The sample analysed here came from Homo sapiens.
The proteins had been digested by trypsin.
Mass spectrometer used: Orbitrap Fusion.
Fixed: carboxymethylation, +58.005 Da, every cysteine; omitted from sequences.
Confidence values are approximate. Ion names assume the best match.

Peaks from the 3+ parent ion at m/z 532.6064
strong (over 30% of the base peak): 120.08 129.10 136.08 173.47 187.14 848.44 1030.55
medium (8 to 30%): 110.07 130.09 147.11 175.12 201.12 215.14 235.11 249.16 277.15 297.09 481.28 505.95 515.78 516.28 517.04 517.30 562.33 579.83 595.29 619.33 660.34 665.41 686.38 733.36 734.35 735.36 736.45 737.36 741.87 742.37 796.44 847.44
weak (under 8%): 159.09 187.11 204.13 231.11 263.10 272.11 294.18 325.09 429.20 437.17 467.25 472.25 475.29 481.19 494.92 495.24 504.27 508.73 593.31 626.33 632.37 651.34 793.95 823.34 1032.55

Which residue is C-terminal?
Lysine (K)

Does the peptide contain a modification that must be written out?
No, none to report.

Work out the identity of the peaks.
{"147.11": "y1", "294.18": "y2", "204.13": "y3 2+", "796.44": "y6", "467.25": "y7 2+", "1030.55": "y8", "515.78": "y8 2+", "579.83": "y9 2+", "660.34": "y10 2+", "741.87": "y11 2+", "277.15": "b2", "129.10": "y1-H2O", "130.09": "y1-NH3", "733.36": "y11-NH3 2+", "249.16": "a2", "110.07": "imm(H)", "120.08": "imm(F)", "136.08": "imm(Y)", "516.28": "y8 2+ iso1", "742.37": "y11 2+ iso1"}

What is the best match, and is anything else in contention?
IYCKPHFNQLFK (0.99)

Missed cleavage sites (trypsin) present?
No missed sites.